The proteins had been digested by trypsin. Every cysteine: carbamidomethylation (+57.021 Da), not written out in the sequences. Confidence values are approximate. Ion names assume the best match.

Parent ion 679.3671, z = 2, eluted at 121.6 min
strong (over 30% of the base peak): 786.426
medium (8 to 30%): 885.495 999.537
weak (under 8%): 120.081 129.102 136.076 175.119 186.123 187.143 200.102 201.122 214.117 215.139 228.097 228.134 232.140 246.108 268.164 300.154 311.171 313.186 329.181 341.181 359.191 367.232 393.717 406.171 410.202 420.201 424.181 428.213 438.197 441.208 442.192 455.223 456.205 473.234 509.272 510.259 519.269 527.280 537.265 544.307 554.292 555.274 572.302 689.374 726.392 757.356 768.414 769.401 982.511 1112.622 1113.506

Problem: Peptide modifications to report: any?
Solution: No modifications to list.

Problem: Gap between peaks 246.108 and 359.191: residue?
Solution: Between the peaks lies a gap of 113.083, matching leucine or isoleucine (L/I), for which the residue mass is 113.084.

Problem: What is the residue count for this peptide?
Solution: Length: 14 residues.

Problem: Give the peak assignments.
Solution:
175.119: y1
232.140: y2
420.201: y4
519.269: y5
689.374: y7
786.426: y8
393.717: y8++
885.495: y9
999.537: y10
1112.622: y11
246.108: b3
359.191: b4
473.234: b5
572.302: b6
769.401: y8-NH3
982.511: y10-NH3
228.097: b3-H2O
341.181: b4-H2O
455.223: b5-H2O
456.205: b5-NH3
554.292: b6-H2O
555.274: b6-NH3
544.307: a6
186.123: internal NV-CO
187.143: internal TL-CO
214.117: internal NV
215.139: internal TL
228.134: internal LN
268.164: internal PGI
311.171: internal NVP
329.181: internal TLN
367.232: internal VPGI

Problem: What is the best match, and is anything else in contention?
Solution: SGTLNVPGIVGMGR, 99%

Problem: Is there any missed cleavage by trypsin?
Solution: Missed sites: 0.

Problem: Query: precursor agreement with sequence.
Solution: The calculated value is m/z 679.3665, and the resulting error is +0.9 ppm.